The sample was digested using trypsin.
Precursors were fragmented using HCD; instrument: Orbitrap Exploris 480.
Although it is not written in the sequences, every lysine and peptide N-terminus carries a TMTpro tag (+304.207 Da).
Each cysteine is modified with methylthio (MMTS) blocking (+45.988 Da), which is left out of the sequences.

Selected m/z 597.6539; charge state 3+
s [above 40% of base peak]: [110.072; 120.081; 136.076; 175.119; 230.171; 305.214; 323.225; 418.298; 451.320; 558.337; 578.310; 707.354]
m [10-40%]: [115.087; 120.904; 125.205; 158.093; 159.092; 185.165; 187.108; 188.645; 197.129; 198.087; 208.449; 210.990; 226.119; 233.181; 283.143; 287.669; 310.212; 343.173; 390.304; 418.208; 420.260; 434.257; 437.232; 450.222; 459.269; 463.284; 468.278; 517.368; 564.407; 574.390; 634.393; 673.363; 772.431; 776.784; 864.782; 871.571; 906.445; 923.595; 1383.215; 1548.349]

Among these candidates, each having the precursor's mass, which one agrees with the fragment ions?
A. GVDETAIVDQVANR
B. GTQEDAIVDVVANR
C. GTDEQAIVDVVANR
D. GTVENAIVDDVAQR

Option C, GTDEQAIVDVVANR.

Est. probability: 0.99
Peak assignments:
y1 +R 175.119
y4 +VAN 459.269
y5 +V 558.337
y6 +D 673.363
y7 +V 772.431
b2 +GT 463.284
b3 +D 578.310
b4 +E 707.354
b6 +QA 906.445
y1-NH3 158.093
y3-NH3 343.173
y8-H2O^2+ 434.257
intact tag 305.214